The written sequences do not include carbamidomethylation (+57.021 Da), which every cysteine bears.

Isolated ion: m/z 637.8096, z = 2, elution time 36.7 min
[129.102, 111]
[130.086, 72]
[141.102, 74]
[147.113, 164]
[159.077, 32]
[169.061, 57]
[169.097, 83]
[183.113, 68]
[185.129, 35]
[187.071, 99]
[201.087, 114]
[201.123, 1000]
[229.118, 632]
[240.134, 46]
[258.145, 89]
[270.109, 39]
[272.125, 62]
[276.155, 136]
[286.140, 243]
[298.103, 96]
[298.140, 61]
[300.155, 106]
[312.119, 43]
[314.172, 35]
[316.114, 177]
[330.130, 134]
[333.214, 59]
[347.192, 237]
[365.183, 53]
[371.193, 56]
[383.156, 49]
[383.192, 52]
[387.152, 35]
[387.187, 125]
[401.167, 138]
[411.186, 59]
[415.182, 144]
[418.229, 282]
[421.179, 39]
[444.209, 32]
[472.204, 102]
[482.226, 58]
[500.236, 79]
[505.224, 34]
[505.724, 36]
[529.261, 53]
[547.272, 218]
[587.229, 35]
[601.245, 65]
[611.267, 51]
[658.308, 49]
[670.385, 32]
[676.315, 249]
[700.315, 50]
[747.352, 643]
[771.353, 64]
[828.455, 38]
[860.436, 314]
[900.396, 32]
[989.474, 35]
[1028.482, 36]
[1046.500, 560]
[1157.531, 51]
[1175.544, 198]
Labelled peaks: y1 (147.113), y2 (276.155), y3 (347.192), y4 (418.229), y5 (547.272), y6 (676.315), y7 (747.352), y8 (860.436), y9 (989.474), y10 (1046.500), y11 (1175.544), b2 (229.118), b3 (286.140), b4 (415.182), y1-H2O (129.102), y1-NH3 (130.086), y5-H2O (529.261), y6-H2O (658.308), y10-H2O (1028.482), y11-H2O (1157.531), a2 (201.123), a3 (258.145), a4 (387.187), EG-CO internal (159.077), EG-H2O internal (169.061), IA internal (185.129), EG internal (187.071), AE internal (201.087), EAA internal (272.125), EGE-H2O internal (298.103), GEI internal (300.155), AEE-H2O internal (312.119), EIA internal (314.172), EGE internal (316.114), AEE internal (330.130), GEIA internal (371.193), AEEA internal (401.167)
Call: VEGEIAEEAAEK - 0.99
Elemental formula: C53H87N13O23
Monoisotopic mass: 1273.6038 Da
Backbone bonds with an ion: 11 of 11
Source protein: Caveolae-associated protein 2 (CAVIN2, O95810)
Observed mass: 1273.605 Da
Probably co-isolated: PAEM[Oxidation]GTHTVSVK (2+), giving b2 (169.097), b3 (298.140), y3 (333.214), y6 (670.385), y8 (828.455)

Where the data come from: Source species: Homo sapiens. The sample: clinical group: histologically normal; time: adult; material: gallbladder; extract: basic reversed-phase peptide fractionation; method: basic reversed-phase fractionation, LTQ Orbitrap Elite; fraction: 08. For these spectra the fragmentation method was HCD.